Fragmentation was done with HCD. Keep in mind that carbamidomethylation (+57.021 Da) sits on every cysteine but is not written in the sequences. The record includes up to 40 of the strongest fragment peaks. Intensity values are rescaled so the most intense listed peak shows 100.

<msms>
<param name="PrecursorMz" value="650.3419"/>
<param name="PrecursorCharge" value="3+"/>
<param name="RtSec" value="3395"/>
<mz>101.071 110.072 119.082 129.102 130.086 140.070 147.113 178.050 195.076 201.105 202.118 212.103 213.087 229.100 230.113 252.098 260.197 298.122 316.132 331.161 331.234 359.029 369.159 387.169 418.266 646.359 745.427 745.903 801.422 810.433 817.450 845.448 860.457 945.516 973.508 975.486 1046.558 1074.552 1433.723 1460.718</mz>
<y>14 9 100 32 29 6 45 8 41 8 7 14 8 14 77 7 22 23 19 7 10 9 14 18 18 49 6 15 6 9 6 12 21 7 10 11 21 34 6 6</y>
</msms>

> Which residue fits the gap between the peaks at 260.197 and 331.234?
Peak-to-peak difference 71.037; matches alanine (A), residue mass 71.037.

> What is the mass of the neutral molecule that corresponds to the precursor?
1948.004 Da, which is the difference m/z − 1.00728 multiplied by 3.

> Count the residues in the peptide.
Peptide length = 18 residues.

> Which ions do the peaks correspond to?
Q immonium 101.071, y1-H2O 129.102, y1-NH3 130.086, y1 147.113, int. PM-CO 201.105, a2 202.118, b2-H2O 212.103, b2-NH3 213.087, int. PM 229.100, b2 230.113, y2 260.197, int. PMS-H2O 298.122, int. PMS 316.132, b3 331.161, y3 331.234, int. PMSA 387.169, y4 418.266, y6 646.359, y7 745.427, y14(2+) 745.903, y15-NH3(2+) 801.422, y16(2+) 860.457

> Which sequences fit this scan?
TQTQSSSRLSQVPMSALK 99%